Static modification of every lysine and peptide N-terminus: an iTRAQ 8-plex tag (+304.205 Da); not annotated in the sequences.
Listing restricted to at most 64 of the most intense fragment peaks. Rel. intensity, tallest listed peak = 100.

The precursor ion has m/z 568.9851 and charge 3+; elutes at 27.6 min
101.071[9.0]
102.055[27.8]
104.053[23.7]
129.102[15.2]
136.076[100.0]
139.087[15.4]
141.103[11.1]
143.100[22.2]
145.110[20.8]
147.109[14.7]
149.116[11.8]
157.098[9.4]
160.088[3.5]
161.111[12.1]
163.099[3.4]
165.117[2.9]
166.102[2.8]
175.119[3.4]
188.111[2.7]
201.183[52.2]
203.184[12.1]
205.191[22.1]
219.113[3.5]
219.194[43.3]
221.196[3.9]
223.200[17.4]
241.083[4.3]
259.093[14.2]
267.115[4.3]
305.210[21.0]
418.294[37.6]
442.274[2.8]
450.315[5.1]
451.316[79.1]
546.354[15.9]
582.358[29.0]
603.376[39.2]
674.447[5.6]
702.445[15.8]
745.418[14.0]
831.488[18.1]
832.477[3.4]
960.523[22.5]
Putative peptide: LQGVEEYMK
Chance of being right: 99%
Modifications: only the fixed ones; Formula: C62[13C]14H125N17[15N]2O22S; Share of listed intensity explained: 63%; Cleavages seen: 8 of 8; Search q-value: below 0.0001; Protein's organism: Acanthochromis polyacanthus; Observed mass: 1703.933 Da
Fragment assignments: 101.071: imm(Q); 102.055: imm(E); 104.053: imm(M); 129.102: internal GV-CO; 136.076: imm(Y); 157.098: internal GV; 241.083: internal EE-H2O; 259.093: internal EE; 305.210: tag ion; 418.294: b(1); 451.316: y(1); 546.354: b(2); 582.358: y(2); 603.376: b(3); 674.447: a(4); 702.445: b(4); 745.418: y(3); 831.488: b(5); 960.523: b(6)

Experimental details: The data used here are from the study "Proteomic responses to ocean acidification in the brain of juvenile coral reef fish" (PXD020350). Taxonomy: Acanthochromis polyacanthus. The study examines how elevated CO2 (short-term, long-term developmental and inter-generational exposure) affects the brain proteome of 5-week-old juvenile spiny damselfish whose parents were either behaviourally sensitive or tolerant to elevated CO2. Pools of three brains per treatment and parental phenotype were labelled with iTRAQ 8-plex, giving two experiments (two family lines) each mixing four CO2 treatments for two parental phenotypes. Experimental condition: material: whole brain; time: juvenile, 5 weeks old; extract: protein, tryptic peptides, SCX fractionated; mixed channels: control and elevated CO2 (short-term, long-term, inter-generational) for sensitive and tolerant parental phenotypes. Cleavage enzyme: trypsin. Instrument | Q Exactive HF.